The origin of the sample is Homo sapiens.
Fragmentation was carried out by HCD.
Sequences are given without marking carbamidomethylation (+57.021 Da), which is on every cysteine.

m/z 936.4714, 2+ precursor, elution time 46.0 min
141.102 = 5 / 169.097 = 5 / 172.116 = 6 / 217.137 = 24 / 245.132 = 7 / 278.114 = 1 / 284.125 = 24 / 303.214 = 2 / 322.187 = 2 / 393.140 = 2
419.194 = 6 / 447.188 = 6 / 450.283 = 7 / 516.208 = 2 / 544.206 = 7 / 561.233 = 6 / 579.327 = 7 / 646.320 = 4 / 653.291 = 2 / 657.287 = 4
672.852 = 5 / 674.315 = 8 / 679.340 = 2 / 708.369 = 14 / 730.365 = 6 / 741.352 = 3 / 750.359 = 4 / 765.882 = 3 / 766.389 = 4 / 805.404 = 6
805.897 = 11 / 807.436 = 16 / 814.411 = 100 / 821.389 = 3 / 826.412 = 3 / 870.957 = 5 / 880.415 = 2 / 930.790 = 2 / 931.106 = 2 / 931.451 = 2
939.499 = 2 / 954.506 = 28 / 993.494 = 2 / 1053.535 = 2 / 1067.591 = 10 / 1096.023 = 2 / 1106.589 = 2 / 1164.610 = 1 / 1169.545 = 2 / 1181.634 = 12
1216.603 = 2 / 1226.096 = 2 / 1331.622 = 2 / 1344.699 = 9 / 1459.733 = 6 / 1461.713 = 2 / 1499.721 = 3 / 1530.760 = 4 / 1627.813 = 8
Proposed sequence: MLPADYNLFVEEFRK (very strong)
Modified residues: none
Monoisotopic mass: 1870.9288 Da
Error: -0.3 ppm
Explained intensity: 82%
Residues the ladder does not order: R14-K15
Fragment annotation:
141.102 = 5 int(PA-CO) / 169.097 = 5 int(PA) / 172.116 = 6 ? / 217.137 = 24 a2 / 245.132 = 7 b2 / 278.114 = 1 int(YN) / 284.125 = 24 int(PAD) / 303.214 = 2 y2 / 322.187 = 2 ? / 393.140 = 2 int(DYN)
419.194 = 6 ? / 447.188 = 6 int(PADY) / 450.283 = 7 y3 / 516.208 = 2 ? / 544.206 = 7 ? / 561.233 = 6 int(PADYN) / 579.327 = 7 y4 / 646.320 = 4 ? / 653.291 = 2 ? / 657.287 = 4 ?
672.852 = 5 y10++ / 674.315 = 8 int(PADYNL) / 679.340 = 2 ? / 708.369 = 14 y5 / 730.365 = 6 y11++ / 741.352 = 3 ? / 750.359 = 4 ? / 765.882 = 3 y12++ / 766.389 = 4 y12++ isotope / 805.404 = 6 y13-H2O++
805.897 = 11 y13-NH3++ / 807.436 = 16 y6 / 814.411 = 100 y13++ / 821.389 = 3 ? / 826.412 = 3 ? / 870.957 = 5 y14++ / 880.415 = 2 ? / 930.790 = 2 ? / 931.106 = 2 ? / 931.451 = 2 ?
939.499 = 2 ? / 954.506 = 28 y7 / 993.494 = 2 ? / 1053.535 = 2 ? / 1067.591 = 10 y8 / 1096.023 = 2 ? / 1106.589 = 2 ? / 1164.610 = 1 y9-NH3 / 1169.545 = 2 ? / 1181.634 = 12 y9
1216.603 = 2 ? / 1226.096 = 2 ? / 1331.622 = 2 ? / 1344.699 = 9 y10 / 1459.733 = 6 y11 / 1461.713 = 2 ? / 1499.721 = 3 ? / 1530.760 = 4 y12 / 1627.813 = 8 y13